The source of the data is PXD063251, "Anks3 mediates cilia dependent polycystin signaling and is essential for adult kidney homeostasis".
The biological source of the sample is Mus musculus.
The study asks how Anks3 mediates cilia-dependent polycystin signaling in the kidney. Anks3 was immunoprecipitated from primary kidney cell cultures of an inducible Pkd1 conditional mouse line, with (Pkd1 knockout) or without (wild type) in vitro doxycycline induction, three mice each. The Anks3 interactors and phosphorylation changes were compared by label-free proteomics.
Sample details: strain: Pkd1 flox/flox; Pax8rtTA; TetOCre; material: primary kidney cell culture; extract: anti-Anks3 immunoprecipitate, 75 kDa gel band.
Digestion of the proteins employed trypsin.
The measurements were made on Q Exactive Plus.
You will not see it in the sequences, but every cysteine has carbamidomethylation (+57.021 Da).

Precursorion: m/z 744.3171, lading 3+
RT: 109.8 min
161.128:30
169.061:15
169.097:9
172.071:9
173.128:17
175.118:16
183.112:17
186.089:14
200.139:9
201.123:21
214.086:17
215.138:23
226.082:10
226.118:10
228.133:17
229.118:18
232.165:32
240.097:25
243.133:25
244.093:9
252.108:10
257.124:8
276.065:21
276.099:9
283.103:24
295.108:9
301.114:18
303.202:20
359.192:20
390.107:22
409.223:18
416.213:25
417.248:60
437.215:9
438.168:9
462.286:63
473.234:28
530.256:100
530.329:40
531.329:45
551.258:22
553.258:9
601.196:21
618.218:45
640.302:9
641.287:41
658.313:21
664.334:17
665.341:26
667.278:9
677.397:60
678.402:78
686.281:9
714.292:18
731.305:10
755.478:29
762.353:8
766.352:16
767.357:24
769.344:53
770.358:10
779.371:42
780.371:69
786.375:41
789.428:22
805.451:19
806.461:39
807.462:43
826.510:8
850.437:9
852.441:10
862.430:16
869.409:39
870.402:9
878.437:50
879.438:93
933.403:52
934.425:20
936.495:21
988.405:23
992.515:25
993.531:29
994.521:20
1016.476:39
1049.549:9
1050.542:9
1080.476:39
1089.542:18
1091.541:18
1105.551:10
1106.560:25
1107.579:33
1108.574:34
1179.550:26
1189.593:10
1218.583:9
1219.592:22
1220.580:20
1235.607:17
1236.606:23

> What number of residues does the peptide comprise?
The peptide has 19 residues.

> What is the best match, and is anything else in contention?
1) IDCDNLEQYFM(ox)QQGGGPDK (almost certain)

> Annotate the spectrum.
int. GGG 172.071 | a2 201.123 | b2 229.118 | y3 359.192 | int. CDN 390.107 | y4 416.213 | y5 473.234 | y6 530.256 | b5-NH3 601.196 | b5 618.218 | y7-H2O 640.302 | y7-NH3 641.287 | y7 658.313 | b6 731.305 | y8-NH3 769.344 | y8 786.375 | y9-CH4SO 869.409 | y9 933.403 | b8 988.405 | y10-CH4SO 1016.476 | y10 1080.476

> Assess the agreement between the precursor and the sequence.
With a calculated m/z of 744.3175, the error comes to -0.5 ppm.

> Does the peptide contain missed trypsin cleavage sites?
It has none.